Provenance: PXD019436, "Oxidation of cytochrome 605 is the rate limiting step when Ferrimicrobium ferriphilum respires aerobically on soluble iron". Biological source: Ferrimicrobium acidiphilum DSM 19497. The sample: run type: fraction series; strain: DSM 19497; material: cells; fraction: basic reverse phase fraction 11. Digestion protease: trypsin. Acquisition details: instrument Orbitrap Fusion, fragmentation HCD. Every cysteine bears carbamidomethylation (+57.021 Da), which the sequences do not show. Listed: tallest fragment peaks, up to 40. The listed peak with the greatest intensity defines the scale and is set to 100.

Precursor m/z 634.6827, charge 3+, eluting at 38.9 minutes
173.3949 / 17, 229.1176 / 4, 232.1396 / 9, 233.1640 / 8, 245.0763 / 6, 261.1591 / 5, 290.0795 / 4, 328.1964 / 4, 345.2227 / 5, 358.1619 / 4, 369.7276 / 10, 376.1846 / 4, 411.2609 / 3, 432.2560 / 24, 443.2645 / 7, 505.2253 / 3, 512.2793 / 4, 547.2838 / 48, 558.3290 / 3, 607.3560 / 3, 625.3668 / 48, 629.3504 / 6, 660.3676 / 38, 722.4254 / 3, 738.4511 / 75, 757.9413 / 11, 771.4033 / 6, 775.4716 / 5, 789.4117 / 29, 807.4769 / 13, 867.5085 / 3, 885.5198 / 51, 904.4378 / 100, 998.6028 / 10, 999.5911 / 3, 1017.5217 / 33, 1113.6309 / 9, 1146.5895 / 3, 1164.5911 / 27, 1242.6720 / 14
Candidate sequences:
- KQAPSIIFIDEIDSIGR (prob. 0.99)
Modified residues: none
Formula: C85H140N22O27
Error: +0.2 ppm
Backbone bonds with an ion: 12 of 16
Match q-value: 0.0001
Neutral mass: 1901.026 Da
Order not fixed by the main ion series: K1-A3, P4-S5, G16-R17
Ion assignments: 232.14 y2; 345.22 y3; 432.26 y4; 547.28 y5; 660.37 y6; 789.41 y7; 904.44 y8; 1017.52 y9; 1164.59 y10; 328.20 b3; 512.28 b5; 625.37 b6; 738.45 b7; 369.73 b7++; 885.52 b8; 443.26 b8++; 998.60 b9; 1113.63 b10; 1242.67 b11; 771.40 y7-H2O; 1146.59 y10-H2O; 607.36 b6-H2O; 867.51 b8-H2O; 229.12 int. ID; 233.16 int. IF-CO; 245.08 int. DE; 261.16 int. IF; 358.16 int. IDE; 376.18 int. FID; 411.26 int. PSII; 505.23 int. FIDE; 558.33 int. PSIIF